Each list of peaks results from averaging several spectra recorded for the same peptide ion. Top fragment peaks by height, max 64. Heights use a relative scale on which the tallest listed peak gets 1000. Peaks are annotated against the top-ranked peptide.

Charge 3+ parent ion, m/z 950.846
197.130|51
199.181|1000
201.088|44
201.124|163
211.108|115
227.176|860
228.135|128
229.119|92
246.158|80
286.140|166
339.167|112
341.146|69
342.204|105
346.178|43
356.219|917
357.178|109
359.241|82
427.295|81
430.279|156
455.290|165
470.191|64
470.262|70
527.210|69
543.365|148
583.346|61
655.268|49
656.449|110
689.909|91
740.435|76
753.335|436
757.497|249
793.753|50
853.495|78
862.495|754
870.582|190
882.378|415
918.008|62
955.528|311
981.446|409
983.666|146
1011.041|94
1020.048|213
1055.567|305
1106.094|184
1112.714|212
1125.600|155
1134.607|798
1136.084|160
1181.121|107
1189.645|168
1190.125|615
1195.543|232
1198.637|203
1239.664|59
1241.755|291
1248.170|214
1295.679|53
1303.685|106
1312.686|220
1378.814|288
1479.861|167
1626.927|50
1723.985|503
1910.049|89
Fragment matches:
- y(2) +AR, 246.16
- y(3) +L, 359.24
- y(4) +A, 430.28
- y(5) +L, 543.37
- y(6) +L, 656.45
- y(7) +T, 757.50
- y(8) +L, 870.58
- y(9) +L, 983.67
- y(10) +E, 1112.71
- y(11) +E, 1241.76
- y(12) +H, 1378.81
- y(12)++, 689.91
- y(13) +T, 1479.86
- y(13)++, 740.44
- y(14) +F, 1626.93
- y(15) +P, 1723.99
- y(15)++, 862.50
- y(17) +GE, 1910.05
- y(17)++, 955.53
- y(18)++ +E, 1020.05
- y(19)++ +A, 1055.57
- y(20)++ +T, 1106.09
- y(21)++ +G, 1134.61
- y(22)++ +Q, 1198.64
- y(23)++ +V, 1248.17
- y(24)++ +E, 1312.69
- b(2) +II, 227.18
- b(3) +E, 356.22
- b(4) +V, 455.29
- b(5) +Q, 583.35
- y(15)-H2O++, 853.50
- y(16)-H2O++, 918.01
- y(18)-H2O++, 1011.04
- y(21)-H2O++, 1125.60
- y(22)-NH3++, 1190.13
- y(23)-NH3++, 1239.66
- y(24)-H2O++, 1303.69
- a(2), 199.18
- a(4), 427.30
- internal AE, 201.09
- internal EV-CO, 201.12
- internal EV-H2O, 211.11
- internal VQ, 228.14
- internal EV, 229.12
- internal EVQ-H2O, 339.17
- internal IEV, 342.20
- internal PFT, 346.18
- internal EVQ, 357.18
- internal IEVQ, 470.26
Call: IIEVQGTAEGEPFTHEELLTLLALAR
Probability correct: 0.99
Mods: none; Chemical formula: C128H208N32O41; Theoretical neutral mass: 2849.5175 Da; Backbone bonds with an ion: 22 of 25; Residues the ladder does not order: G10-E11, A25-R26

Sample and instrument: Source species: Escherichia coli. Spectra were acquired by HCD fragmentation.